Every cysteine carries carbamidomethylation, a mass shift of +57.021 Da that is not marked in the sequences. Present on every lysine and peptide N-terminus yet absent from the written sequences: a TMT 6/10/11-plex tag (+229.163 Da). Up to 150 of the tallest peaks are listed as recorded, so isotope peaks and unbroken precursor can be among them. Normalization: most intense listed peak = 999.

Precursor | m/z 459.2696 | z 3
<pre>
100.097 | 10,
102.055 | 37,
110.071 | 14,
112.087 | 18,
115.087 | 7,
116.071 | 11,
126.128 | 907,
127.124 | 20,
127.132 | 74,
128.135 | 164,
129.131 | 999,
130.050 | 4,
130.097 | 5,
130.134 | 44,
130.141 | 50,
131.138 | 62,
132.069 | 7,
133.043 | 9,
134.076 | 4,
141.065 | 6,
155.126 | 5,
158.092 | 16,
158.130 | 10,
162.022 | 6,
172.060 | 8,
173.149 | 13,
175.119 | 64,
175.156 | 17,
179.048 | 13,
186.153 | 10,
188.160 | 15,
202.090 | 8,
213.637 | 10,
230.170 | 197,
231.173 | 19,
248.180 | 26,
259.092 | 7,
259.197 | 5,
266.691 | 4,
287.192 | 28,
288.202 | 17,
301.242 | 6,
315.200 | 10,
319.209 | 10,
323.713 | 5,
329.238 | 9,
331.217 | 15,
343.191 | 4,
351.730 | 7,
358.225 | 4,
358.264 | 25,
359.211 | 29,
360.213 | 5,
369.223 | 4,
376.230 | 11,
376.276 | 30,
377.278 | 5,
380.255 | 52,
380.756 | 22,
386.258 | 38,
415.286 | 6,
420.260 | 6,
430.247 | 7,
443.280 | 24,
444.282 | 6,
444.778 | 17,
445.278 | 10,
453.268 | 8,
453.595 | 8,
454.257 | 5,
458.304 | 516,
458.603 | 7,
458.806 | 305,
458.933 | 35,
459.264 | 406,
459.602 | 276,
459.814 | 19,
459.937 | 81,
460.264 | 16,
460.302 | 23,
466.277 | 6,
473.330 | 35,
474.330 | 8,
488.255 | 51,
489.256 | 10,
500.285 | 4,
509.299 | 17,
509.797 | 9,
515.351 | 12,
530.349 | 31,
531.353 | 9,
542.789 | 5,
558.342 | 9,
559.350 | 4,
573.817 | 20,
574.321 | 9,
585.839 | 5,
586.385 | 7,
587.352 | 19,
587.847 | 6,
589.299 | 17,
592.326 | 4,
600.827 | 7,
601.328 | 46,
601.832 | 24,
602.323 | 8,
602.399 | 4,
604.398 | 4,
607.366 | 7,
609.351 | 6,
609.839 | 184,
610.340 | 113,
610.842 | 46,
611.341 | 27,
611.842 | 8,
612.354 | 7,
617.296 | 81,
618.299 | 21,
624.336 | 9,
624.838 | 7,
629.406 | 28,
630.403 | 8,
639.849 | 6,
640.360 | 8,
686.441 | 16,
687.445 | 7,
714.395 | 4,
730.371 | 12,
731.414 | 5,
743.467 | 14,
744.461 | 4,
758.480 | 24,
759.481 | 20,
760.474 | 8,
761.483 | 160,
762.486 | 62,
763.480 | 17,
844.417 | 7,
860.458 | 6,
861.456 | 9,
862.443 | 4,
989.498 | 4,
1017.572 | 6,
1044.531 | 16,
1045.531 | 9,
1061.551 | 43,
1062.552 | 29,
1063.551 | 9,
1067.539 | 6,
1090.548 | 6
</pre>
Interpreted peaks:
| m/z | ion |
|---|---|
| 175.119 | y1 +R |
| 266.691 | y2++ +K |
| 323.713 | y3++ +N |
| 380.255 | y4++ +I |
| 444.778 | y5++ +E |
| 509.299 | y6++ +E |
| 359.211 | b1 +E |
| 488.255 | b2 +E |
| 617.296 | b3 +E |
| 730.371 | b4 +I |
| 844.417 | b5 +N |
| 158.092 | y1-NH3 |
| 515.351 | y2-NH3 |
| 315.200 | y3-NH3++ |
| 500.285 | y6-H2O++ |
| 331.217 | a1 |
| 589.299 | a3 |
| 453.268 | precursor-H2O+++ |
| 453.595 | precursor-NH3+++ |
| 102.055 | imm. E |
| 112.087 | imm. R-NH3 |
| 230.170 | whole tag |
| 126.128 | reporter ion |
| 127.124 | reporter ion |
| 127.132 | reporter ion |
| 128.135 | reporter ion |
| 129.131 | reporter ion |
| 130.134 | reporter ion |
| 130.141 | reporter ion |
| 131.138 | reporter ion |
| 231.173 | whole tag iso1 |
| 360.213 | b1 iso1 |
| 380.756 | y4++ iso1 |
| 445.278 | y5++ iso1 |
| 489.256 | b2 iso1 |
| 509.797 | y6++ iso1 |
| 618.299 | b3 iso1 |
Assignment: EEEINKR [almost certain]
Modified residues: only the fixed ones
Theoretical neutral mass: 1374.7873 Da
Mass error: -0.2 ppm
Intensity explained: 48%
Cleavages seen: 6 of 6
Precursor neutral mass: 1374.787 Da
Termini: one end was not made by the enzyme
Stretches of unproven order: none

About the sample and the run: Species sampled: Equus caballus. Saliva collected by Salivette; acetone precipitation, DTT reduction, iodoacetamide alkylation, trypsin digestion, TMT 6-plex labelling with pooled internal standard; nano-LC (UltiMate 3000 RSLCnano) with Q Exactive Plus MS/MS. Conditions of this sample: material: saliva; mixed conditions: acute abdominal disease and healthy horses with pooled internal standard. The proteins were cleaved with trypsin. These spectra were measured on Q Exactive Plus.